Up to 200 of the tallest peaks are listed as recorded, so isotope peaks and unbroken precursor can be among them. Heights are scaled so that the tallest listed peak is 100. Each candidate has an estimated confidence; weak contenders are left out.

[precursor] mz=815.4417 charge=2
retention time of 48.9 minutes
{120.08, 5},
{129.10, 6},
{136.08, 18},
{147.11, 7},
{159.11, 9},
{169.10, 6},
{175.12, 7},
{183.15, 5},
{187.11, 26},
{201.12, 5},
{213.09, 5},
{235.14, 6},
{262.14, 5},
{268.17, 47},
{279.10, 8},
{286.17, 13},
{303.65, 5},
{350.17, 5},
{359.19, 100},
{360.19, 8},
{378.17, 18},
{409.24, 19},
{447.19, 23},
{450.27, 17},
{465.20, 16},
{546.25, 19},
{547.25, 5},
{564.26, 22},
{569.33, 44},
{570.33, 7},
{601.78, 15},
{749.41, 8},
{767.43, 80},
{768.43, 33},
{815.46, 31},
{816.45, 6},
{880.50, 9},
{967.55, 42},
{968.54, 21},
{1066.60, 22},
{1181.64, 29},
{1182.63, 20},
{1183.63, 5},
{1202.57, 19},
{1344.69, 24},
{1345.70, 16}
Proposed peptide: VSVYDVSLPTPIPDK (prob. 99%)
PTMs: none
Molecular formula: C75H120N16O24
Error: +1.7 ppm
Cleavages seen: 11 of 14
Protein match: Phosphoribosylaminoimidazole-succinocarboxamide synthase (purC, A0A9R0NU59)
Position in protein: 28-42
Organism: Amycolatopsis mediterranei
Neutral mass: 1628.869 Da
Order not shown by the fragments: V1-S2, P9-T10, P11-I12
Identified fragments:
y1-H2O 129.10
Y immonium 136.08
y1 147.11
a2 159.11
b2-H2O 169.10
b2 187.11
int SL 201.12
int PD 213.09
y2 262.14
b3-H2O 268.17
int YD 279.10
b3 286.17
int SVY 350.17
y3 359.19
y3 iso1 360.19
int VYD 378.17
int LPTP 409.24
int SVYD 465.20
b5-H2O 546.25
b5 564.26
y5 569.33
y5 iso1 570.33
y7-H2O 749.41
y7 767.43
y7 iso1 768.43
y8 880.50
y9 967.55
y10 1066.60
y11 1181.64
y12 1344.69
y12 iso1 1345.70

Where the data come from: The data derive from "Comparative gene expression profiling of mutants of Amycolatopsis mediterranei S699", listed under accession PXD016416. The sample was sourced from Amycolatopsis mediterranei S699. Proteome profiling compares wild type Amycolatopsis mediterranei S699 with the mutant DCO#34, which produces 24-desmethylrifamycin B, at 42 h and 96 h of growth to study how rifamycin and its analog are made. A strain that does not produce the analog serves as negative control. Conditions of this sample: material: cells. The digestion used trypsin. Instrument: Q Exactive.